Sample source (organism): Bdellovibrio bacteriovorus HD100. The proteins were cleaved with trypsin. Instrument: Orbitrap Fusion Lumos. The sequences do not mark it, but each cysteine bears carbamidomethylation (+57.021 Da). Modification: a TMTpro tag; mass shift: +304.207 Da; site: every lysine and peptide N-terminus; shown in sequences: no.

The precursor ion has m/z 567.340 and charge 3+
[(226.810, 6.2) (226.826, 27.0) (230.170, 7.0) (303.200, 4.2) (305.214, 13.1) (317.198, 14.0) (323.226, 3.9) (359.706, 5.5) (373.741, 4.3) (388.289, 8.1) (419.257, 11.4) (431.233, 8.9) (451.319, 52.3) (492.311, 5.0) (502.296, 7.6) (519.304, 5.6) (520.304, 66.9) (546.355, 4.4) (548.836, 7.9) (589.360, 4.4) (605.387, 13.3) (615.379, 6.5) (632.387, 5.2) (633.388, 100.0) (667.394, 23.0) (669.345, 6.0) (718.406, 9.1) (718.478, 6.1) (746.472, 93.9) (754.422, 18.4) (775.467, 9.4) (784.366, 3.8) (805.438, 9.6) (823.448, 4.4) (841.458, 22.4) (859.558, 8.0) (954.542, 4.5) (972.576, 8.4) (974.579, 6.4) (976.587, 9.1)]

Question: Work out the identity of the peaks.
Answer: 451.319 [y1 +K] | 667.394 [y3 +TD] | 754.422 [y4 +S] | 841.458 [y5 +S] | 954.542 [y6 +L] | 419.257 [b1 +N] | 520.304 [b2 +T] | 633.388 [b3 +L] | 746.472 [b4 +L] | 859.558 [b5 +L] | 823.448 [y5-H2O] | 502.296 [b2-H2O] | 615.379 [b3-H2O] | 492.311 [a2] | 605.387 [a3] | 718.478 [a4] | 305.214 [intact tag]

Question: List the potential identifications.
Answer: NTLLLSSTDK
Confidence in the match: confident, 99%